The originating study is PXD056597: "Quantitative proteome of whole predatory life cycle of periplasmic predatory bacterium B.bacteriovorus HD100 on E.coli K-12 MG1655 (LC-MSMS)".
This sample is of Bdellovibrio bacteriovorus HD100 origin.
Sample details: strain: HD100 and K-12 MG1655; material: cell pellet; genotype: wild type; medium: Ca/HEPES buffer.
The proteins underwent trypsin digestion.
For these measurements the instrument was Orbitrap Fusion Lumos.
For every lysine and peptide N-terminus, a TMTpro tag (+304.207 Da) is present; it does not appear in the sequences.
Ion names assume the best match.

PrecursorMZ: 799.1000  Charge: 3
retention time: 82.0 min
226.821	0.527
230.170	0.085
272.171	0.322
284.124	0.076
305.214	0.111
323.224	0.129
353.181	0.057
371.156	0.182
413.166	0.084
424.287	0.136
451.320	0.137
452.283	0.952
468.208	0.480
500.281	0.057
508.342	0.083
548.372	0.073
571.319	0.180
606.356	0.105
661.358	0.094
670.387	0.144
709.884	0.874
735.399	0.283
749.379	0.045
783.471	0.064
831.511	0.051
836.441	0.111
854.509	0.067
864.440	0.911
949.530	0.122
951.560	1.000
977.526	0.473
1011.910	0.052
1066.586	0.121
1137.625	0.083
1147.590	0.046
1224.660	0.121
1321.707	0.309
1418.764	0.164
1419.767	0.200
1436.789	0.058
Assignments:
| m/z | ion |
|---|---|
| 951.560 | y9 |
| 452.283 | b1 |
| 864.440 | b5 |
| 709.884 | y14(2+) |
| 468.208 | PPSAD internal |
| 977.526 | b6 |
| 272.171 | y2 |
| 1321.707 | y13 |
| 735.399 | b4 |
| 1419.767 | y14+i |
| 371.156 | PSAD internal |
| 571.319 | y5 |
| 1418.764 | y14 |
| 670.387 | y6 |
| 424.287 | a1 |
| 949.530 | a6 |
| 1224.660 | y12 |
| 1066.586 | y10 |
| 305.214 | tag ion |
| 836.441 | a5 |
| 606.356 | b3 |
| 661.358 | y13(2+) |
| 413.166 | PGEE internal |
| 1137.625 | y11 |
| 284.124 | PGE internal |
| 854.509 | y8 |
| 783.471 | y7 |
| 500.281 | y4 |
| 353.181 | PPSA internal |
Putative IDs:
  FPGEELPPSADPALVAVEPR, high
Mods: only the fixed ones | Error: +1.1 ppm | Matched intensity: 86% | Bonds covered: 16 of 19 | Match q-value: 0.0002 | Organism: Bdellovibrio bacteriovorus | Residues the ladder does not order: P2-G3, V17-E18, P19-R20